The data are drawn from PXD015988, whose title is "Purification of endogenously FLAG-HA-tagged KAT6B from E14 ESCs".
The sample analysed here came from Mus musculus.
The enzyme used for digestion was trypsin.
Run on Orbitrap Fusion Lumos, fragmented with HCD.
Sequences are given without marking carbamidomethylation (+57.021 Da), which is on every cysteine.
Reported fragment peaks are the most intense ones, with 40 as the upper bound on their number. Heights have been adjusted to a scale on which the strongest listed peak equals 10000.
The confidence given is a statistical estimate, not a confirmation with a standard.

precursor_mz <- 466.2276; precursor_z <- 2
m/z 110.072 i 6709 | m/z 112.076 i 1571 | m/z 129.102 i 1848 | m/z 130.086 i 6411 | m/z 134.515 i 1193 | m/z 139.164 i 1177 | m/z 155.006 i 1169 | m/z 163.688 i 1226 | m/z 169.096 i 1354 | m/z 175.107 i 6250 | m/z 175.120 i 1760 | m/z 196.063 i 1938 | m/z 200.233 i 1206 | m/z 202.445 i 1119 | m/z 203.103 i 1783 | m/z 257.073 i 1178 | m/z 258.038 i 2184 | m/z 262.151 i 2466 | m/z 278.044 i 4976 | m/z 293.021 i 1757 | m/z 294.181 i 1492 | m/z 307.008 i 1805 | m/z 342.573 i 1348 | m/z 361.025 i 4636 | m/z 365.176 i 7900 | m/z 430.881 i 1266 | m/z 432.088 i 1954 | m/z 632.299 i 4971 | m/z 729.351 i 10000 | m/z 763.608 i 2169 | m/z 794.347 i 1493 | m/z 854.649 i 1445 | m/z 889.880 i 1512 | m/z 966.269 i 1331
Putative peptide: TTPAEQER (90%)
Modifications: none | Molecular formula: C37H62N12O16 | Calculated mass: 930.4407 Da | Precursor mass error: -0.0 ppm | Explained intensity: 35% | Bonds covered: 3 of 7 | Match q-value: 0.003 | From protein: Periodic tryptophan protein 2 homolog (Pwp2, Q8BU03) | Location: 261-268 | Residues whose order the peaks leave open: A4-E7
Fragment annotation:
- 175.107: a2
- 175.120: y1
- 203.103: b2
- 365.176: y6++
- 632.299: y5
- 729.351: y6